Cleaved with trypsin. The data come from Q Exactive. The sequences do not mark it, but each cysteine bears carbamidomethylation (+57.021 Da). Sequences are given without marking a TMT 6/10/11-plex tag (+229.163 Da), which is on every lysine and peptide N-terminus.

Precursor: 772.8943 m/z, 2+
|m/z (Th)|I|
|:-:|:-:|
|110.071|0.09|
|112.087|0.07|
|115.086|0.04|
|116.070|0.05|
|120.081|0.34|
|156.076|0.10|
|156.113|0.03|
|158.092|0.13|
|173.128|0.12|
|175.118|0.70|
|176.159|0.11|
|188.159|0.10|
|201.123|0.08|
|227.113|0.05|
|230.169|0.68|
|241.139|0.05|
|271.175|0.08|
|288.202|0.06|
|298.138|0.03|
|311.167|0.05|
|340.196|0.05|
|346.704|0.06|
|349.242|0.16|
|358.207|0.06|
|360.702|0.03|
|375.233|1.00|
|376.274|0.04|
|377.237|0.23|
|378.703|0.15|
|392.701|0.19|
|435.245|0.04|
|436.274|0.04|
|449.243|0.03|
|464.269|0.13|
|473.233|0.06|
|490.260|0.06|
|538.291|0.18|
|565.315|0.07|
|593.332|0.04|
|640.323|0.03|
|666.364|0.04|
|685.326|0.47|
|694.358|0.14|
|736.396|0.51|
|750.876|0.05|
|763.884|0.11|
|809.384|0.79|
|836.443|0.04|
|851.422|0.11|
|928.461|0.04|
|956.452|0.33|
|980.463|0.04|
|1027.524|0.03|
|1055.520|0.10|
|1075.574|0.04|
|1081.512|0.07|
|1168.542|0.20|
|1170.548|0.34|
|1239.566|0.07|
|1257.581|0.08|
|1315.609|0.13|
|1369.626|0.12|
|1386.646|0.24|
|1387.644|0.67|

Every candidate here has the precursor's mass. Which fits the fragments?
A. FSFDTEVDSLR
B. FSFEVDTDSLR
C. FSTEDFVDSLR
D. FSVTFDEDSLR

Option: C; peptide: FSTEDFVDSLR. Per candidate, the matched b and y ions number 12 for A, 11 for B, 18 for C and 11 for D.

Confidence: near certain
Fragment assignments: 175.118 y1 +R | 288.202 y2 +L | 375.233 y3 +S | 490.260 y4 +D | 736.396 y6 +FV | 851.422 y7 +D | 980.463 y8 +E | 1081.512 y9 +T | 1168.542 y10 +S | 377.237 b1 +F | 464.269 b2 +S | 565.315 b3 +T | 694.358 b4 +E | 809.384 b5 +D | 956.452 b6 +F | 1055.520 b7 +V | 1170.548 b8 +D | 1257.581 b9 +S | 158.092 y1-NH3 | 271.175 y2-NH3 | 358.207 y3-NH3 | 473.233 y4-NH3 | 1239.566 b9-H2O | 349.242 a1 | 436.274 a2 | 666.364 a4 | 928.461 a6 | 1027.524 a7 | 763.884 precursor-H2O^2+ | 173.128 internal SL-CO | 201.123 internal SL | 112.087 R-NH3 immonium | 120.081 F immonium | 230.169 tag ion